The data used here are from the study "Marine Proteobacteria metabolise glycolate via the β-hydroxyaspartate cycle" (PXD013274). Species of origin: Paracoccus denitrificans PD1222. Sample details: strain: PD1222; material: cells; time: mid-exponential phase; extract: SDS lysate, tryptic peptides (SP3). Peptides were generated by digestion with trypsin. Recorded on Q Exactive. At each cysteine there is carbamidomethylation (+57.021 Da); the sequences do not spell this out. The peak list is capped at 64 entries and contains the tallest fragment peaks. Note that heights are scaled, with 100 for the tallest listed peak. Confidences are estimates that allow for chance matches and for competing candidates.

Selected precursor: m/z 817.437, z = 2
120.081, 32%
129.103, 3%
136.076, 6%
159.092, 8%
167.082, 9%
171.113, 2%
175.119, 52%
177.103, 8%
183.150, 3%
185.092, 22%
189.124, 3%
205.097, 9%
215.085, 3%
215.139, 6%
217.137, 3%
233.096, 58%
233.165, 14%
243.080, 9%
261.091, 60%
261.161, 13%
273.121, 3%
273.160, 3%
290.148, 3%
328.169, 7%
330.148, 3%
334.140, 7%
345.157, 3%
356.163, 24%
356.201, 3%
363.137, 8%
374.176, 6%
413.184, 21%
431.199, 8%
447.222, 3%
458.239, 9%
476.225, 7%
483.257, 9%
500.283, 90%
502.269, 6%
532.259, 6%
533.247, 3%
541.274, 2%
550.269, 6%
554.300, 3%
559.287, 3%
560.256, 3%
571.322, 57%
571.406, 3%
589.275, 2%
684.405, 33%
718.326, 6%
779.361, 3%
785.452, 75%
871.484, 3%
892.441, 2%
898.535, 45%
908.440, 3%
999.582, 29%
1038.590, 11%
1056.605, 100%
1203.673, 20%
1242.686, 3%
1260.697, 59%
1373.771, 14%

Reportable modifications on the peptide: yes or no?
No, none to report.

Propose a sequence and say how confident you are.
{"EMLGFGTLTLAPIDR": "99%"}

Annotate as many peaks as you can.
120.081  imm. F
171.113  internal LG
175.119  y1
177.103  internal GF-CO
205.097  internal GF
215.139  internal TL
233.096  a2
243.080  b2-H2O
261.091  b2
273.121  y2-NH3
290.148  y2
356.163  b3-H2O
374.176  b3
413.184  b4-H2O
431.199  b4
483.257  y4-NH3
500.283  y4
560.256  b5-H2O
571.322  y5
684.405  y6
718.326  b7-H2O
785.452  y7
898.535  y8
999.582  y9
1038.590  y10-H2O
1056.605  y10
1203.673  y11
1242.686  y12-H2O
1260.697  y12
1373.771  y13

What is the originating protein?
Peptidase M24 (Pden_2193, A1B441), residues 541 to 555.